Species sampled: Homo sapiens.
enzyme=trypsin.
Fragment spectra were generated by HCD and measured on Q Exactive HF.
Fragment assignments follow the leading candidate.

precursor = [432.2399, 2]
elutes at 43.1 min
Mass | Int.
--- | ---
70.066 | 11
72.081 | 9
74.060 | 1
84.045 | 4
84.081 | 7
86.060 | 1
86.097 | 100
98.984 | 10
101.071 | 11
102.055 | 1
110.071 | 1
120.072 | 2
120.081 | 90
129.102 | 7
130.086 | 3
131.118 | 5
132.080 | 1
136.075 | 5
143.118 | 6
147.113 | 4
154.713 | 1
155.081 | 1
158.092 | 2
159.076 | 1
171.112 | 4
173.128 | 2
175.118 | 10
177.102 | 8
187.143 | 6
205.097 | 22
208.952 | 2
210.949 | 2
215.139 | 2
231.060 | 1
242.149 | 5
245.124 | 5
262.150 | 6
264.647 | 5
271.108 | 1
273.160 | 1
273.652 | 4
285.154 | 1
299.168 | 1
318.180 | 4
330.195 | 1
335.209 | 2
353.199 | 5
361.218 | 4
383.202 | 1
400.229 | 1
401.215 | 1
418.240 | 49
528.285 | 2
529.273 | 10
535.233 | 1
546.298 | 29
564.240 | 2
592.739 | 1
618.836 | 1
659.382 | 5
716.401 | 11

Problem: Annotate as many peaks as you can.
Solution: 86.10 [imm. L/I]; 120.08 [imm. F]; 418.24 [y(4)]; 546.30 [y(5)]; 205.10 [b(2)]; 101.07 [imm. Q]; 716.40 [y(7)]; 175.12 [y(1)]; 529.27 [y(5)-NH3]; 72.08 [imm. V]; 177.10 [a(2)]; 262.15 [y(2)]; 143.12 [internal GL-CO]; 659.38 [y(6)]; 242.15 [internal LQ]; 245.12 [y(2)-NH3]; 264.65 [y(5)-H2O++]; 171.11 [internal GL]; 318.18 [b(3)]; 361.22 [y(3)]; 273.65 [y(5)++]; 84.05 [imm. Q-NH3]; 528.29 [y(5)-H2O]; 158.09 [y(1)-NH3]; 400.23 [y(4)-H2O]; 401.22 [y(4)-NH3]; 330.20 [y(6)++]; 299.17 [internal GLQ]; 285.15 [internal QGV]

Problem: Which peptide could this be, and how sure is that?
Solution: {"FGLQGVSR": "confident"}